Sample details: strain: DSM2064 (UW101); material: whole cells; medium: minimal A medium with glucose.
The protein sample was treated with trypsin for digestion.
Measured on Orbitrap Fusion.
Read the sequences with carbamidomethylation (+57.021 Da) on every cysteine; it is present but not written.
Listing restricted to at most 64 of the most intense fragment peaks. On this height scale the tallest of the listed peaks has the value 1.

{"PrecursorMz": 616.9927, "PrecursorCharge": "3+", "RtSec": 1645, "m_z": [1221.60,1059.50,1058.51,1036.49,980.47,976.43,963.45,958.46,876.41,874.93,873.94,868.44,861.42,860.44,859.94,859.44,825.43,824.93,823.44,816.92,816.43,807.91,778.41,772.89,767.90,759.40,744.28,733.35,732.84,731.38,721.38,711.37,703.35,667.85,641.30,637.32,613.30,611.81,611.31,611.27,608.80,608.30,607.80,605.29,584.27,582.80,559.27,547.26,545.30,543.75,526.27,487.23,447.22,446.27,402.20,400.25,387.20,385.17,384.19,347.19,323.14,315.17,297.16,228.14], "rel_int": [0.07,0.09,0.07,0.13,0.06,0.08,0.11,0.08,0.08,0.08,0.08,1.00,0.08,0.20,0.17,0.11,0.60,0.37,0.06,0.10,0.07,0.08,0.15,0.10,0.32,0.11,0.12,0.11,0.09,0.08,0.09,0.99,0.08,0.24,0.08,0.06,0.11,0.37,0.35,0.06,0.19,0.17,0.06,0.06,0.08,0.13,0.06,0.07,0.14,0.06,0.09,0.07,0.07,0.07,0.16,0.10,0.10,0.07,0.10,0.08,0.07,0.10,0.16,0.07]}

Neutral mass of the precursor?
Evaluating 3 × (m/z − 1.00728) gives 1847.956 Da.

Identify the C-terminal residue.
Lysine, symbol K.

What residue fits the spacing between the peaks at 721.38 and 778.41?
Measured gap 57.03 versus residue mass 57.02: a match to glycine (G).

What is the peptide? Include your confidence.
#1 ISNISIGKEEGFQVEAK (prob. 99%)

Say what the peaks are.
347.19 = y3, 721.38 = y6, 778.41 = y7, 1036.49 = y9, 582.80 = y10(2+), 1221.60 = y11, 611.31 = y11(2+), 667.85 = y12(2+), 711.37 = y13(2+), 767.90 = y14(2+), 824.93 = y15(2+), 868.44 = y16(2+), 315.17 = b3, 759.40 = y14-NH3(2+), 859.44 = y16-H2O(2+), 859.94 = y16-NH3(2+), 297.16 = b3-H2O, 807.91 = b15-NH3(2+), 402.20 = internal SNIS, 611.81 = y11(2+) isotope, 825.43 = y15(2+) isotope, 860.44 = y16-NH3(2+) isotope

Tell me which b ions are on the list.
b3.

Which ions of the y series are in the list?
y3, y6, y7, y9, y10, y11, y12, y13, y14, y15 and y16.

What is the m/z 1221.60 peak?
The signal at m/z 1221.60 corresponds to y11, namely the last 11 residues (GKEEGFQVEAK), charge 1+.

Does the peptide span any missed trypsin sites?
1 altogether: after K8.